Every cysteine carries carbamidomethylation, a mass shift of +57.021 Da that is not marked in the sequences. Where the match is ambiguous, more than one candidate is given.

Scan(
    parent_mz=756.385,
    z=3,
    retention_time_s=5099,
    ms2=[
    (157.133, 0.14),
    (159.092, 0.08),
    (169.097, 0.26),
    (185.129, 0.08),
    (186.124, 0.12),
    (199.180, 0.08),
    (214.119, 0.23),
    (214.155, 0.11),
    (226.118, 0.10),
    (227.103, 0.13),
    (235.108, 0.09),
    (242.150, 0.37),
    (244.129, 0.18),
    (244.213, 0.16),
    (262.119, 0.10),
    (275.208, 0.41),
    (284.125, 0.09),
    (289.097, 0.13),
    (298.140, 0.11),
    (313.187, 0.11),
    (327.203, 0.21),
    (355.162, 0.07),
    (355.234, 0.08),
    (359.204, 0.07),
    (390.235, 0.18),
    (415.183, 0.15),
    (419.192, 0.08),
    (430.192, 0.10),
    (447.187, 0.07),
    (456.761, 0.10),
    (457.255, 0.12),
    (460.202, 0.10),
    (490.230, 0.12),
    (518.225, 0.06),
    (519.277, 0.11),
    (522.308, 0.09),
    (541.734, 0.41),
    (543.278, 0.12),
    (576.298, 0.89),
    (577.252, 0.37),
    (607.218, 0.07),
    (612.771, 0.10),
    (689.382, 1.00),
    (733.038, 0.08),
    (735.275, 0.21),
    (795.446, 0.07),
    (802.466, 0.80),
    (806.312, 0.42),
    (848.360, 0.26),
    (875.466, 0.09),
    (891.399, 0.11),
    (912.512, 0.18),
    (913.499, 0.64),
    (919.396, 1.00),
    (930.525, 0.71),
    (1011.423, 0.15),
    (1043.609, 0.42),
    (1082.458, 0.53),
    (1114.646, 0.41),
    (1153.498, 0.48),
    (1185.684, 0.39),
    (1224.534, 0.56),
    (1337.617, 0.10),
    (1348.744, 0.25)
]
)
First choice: APEGYCGALYAAIQILGEDKK
P(correct): 0.60
Alternatives: PAEGYCGALYAAIQILGEDKK 0.40
Annotation, assuming the first:
157.133 internal-AL-CO
169.097 b2
185.129 internal-AL
214.155 internal-IQ-CO
227.103 internal-PE
235.108 internal-YA
242.150 internal-IQ
244.129 internal-DK
275.208 y2
284.125 internal-PEG
289.097 internal-CGA
298.140 b3
313.187 internal-AIQ
355.162 b4
355.234 internal-IQI
390.235 y3
415.183 internal-LGED
430.192 internal-GEDK
447.187 internal-PEGY
456.761 y8-H2O 2+
457.255 y8-NH3 2+
490.230 a5
518.225 b5
519.277 y4
522.308 y9 2+
576.298 y5
607.218 internal-PEGYC
689.382 y6
735.275 b7
795.446 y15 2+
802.466 y7
806.312 b8
875.466 y16 2+
891.399 a9
912.512 y8-H2O
913.499 y8-NH3
919.396 b9
930.525 y8
1043.609 y9
1082.458 b10
1114.646 y10
1153.498 b11
1185.684 y11
1224.534 b12
1337.617 b13
1348.744 y12

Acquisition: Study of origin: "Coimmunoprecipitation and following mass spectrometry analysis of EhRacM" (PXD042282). The sample analysed here came from Entamoeba histolytica HM-1:IMSS. Conditions of this sample: strain: HM-1:IMSS; material: trophozoites; genotype: empty vector (pEhEx-HA mock); treatment: DSP crosslinking; medium: BIS medium; extract: anti-HA co-immunoprecipitation eluate. Cleaved with trypsin. Instrument used: Orbitrap Fusion Lumos.